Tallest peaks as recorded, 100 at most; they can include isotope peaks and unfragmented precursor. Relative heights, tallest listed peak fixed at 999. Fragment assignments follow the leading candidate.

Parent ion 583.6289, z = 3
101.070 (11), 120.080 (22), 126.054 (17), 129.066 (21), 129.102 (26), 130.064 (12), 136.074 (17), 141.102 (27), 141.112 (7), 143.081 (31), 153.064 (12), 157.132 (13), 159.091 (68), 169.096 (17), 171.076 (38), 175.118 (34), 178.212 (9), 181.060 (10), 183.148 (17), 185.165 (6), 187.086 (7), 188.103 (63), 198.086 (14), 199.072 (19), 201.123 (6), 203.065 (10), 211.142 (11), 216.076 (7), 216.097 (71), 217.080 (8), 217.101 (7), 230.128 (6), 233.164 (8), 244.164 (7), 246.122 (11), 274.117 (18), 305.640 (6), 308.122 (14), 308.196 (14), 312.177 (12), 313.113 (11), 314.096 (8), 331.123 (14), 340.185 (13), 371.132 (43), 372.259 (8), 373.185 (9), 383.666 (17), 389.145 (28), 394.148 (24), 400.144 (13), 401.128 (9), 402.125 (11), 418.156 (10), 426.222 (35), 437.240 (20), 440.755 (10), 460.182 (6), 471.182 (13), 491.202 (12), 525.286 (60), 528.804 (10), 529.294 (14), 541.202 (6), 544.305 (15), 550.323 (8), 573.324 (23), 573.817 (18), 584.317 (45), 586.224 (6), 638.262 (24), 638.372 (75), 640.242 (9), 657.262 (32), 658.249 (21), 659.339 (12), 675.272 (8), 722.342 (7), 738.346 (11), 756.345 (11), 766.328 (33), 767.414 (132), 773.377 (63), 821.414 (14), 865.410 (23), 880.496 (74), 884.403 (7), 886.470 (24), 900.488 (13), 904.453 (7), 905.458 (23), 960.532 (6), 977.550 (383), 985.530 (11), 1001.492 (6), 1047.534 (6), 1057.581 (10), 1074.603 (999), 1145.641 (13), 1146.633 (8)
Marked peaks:
- 141.102: AP-CO internal
- 159.091: Imm-W
- 169.096: AP internal
- 175.118: y1
- 183.148: PL-CO internal
- 188.103: a2
- 198.086: b2-H2O
- 199.072: b2-NH3
- 203.065: DS internal
- 211.142: PL internal
- 216.097: b2
- 217.080: TD internal
- 217.101: b2 M+1
- 246.122: SW-CO internal
- 274.117: SW internal
- 308.196: PPL internal
- 312.177: y2
- 313.113: b3-H2O
- 314.096: b3-NH3
- 331.123: b3
- 340.185: PLE internal
- 371.132: DSW-H2O internal
- 389.145: DSW internal
- 400.144: b4-H2O
- 401.128: b4-NH3
- 418.156: b4
- 426.222: y3
- 437.240: PPLE internal
- 440.755: y7²⁺
- 460.182: DSWA internal
- 525.286: y4
- 528.804: y9-H2O²⁺
- 529.294: y9-NH3²⁺
- 550.323: PPLEI internal
- 573.324: y10²⁺
- 586.224: b5-H2O
- 638.372: y5
- 657.262: b6-H2O
- 658.249: b6-NH3
- 675.272: b6
- 767.414: y6
- 880.496: y7
- 960.532: y8-NH3
- 977.550: y8
- 1057.581: y9-NH3
- 1074.603: y9
- 1145.641: y10
Possible peptides:
1) NTDSWAPPLEIVNHR | 99%
Molecular formula: C77H117N23O24 | Theoretical neutral mass: 1747.8642 Da | Mass error: +0.4 ppm | Share of listed intensity explained: 76% | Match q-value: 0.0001 | Neutral mass: 1747.865 Da

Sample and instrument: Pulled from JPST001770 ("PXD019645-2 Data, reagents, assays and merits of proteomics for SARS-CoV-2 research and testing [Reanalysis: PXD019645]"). Enzyme used for proteolysis: trypsin. MS used: Orbitrap Fusion Lumos.